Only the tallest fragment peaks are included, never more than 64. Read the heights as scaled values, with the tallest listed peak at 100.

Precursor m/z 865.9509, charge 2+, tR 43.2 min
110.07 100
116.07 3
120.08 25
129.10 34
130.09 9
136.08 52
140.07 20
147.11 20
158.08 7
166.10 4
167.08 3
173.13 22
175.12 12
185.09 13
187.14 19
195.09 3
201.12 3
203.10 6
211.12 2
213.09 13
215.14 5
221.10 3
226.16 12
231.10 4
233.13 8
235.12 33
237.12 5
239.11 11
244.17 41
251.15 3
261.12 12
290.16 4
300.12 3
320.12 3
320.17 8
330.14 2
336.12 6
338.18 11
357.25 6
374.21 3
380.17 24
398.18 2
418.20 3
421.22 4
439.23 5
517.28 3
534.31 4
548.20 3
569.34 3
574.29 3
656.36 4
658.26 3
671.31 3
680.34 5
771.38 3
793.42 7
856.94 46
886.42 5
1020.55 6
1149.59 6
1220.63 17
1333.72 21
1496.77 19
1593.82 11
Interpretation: HPYIAENIIYVAGDR, probability 0.99
Error: +4.9 ppm | Share of listed intensity explained: 52% | Neutral mass: 1729.887 Da | Order not shown by the fragments: N7-I8, A12-D14
Assigned peaks:
110.07 100 immonium H
116.07 3 unassigned
120.08 25 unassigned
129.10 34 unassigned
130.09 9 unassigned
136.08 52 immonium Y
140.07 20 unassigned
147.11 20 unassigned
158.08 7 unassigned
166.10 4 unassigned
167.08 3 unassigned
173.13 22 unassigned
175.12 12 y1
185.09 13 unassigned
187.14 19 unassigned
195.09 3 unassigned
201.12 3 unassigned
203.10 6 unassigned
211.12 2 unassigned
213.09 13 unassigned
215.14 5 unassigned
221.10 3 unassigned
226.16 12 unassigned
231.10 4 unassigned
233.13 8 internal PY-CO
235.12 33 b2
237.12 5 unassigned
239.11 11 unassigned
244.17 41 unassigned
251.15 3 unassigned
261.12 12 internal PY
290.16 4 unassigned
300.12 3 unassigned
320.12 3 unassigned
320.17 8 unassigned
330.14 2 y3-NH3
336.12 6 unassigned
338.18 11 unassigned
357.25 6 unassigned
374.21 3 internal PYI
380.17 24 b3-H2O
398.18 2 b3
418.20 3 y4
421.22 4 unassigned
439.23 5 unassigned
517.28 3 y5
534.31 4 unassigned
548.20 3 unassigned
569.34 3 unassigned
574.29 3 internal PYIAE
656.36 4 unassigned
658.26 3 unassigned
671.31 3 unassigned
680.34 5 y6
771.38 3 unassigned
793.42 7 y7
856.94 46 parent-H2O^2
886.42 5 unassigned
1020.55 6 y9
1149.59 6 y10
1220.63 17 y11
1333.72 21 y12
1496.77 19 y13
1593.82 11 y14

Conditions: The protein sample was treated with trypsin for digestion. The experiment used HCD for fragmentation.